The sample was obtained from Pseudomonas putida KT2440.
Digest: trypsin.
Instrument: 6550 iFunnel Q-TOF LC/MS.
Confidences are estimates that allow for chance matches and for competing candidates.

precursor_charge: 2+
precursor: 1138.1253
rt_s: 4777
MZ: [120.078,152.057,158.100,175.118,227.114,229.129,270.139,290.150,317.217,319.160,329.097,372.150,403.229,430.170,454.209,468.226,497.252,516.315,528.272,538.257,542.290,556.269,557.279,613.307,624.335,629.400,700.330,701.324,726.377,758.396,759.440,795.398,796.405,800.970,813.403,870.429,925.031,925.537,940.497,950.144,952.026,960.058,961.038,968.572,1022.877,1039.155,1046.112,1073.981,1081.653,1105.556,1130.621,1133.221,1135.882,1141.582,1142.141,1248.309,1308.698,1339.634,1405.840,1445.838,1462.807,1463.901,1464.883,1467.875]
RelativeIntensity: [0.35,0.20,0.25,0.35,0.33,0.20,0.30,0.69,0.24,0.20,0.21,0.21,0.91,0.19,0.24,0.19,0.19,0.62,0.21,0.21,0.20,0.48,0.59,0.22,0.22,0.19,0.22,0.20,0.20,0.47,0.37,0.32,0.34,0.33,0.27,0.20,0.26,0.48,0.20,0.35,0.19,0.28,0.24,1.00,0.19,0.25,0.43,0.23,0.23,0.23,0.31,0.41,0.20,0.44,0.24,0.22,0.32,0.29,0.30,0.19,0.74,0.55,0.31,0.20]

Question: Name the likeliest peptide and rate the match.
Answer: DAIGAGAGSLGPLNLPLEIIIDR
Est. probability: 0.99
Alternatives: nothing close

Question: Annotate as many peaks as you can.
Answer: y1 at 175.118, y2 at 290.150, y3 at 403.229, y4 at 516.315, b7-H2O at 538.257, b7 at 556.269, y5 at 629.400, b9 at 700.330, b10-H2O at 795.398, b10 at 813.403, b11 at 870.429, y19^2+ at 960.058, y8 at 968.572, y9 at 1081.653, y12 at 1405.840, y13-NH3 at 1445.838

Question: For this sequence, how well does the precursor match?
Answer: Calculated m/z 1138.1364 implies an error of -9.8 ppm.

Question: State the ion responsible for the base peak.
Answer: Ion: y8. m/z: 968.572. Corresponds to the last 8 residues (PLEIIIDR), charge 1+.

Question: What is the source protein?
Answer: Proline--tRNA ligase (proS, Q88NK2), residues 327 to 349.

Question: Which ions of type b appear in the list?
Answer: b7, b9, b10 and b11.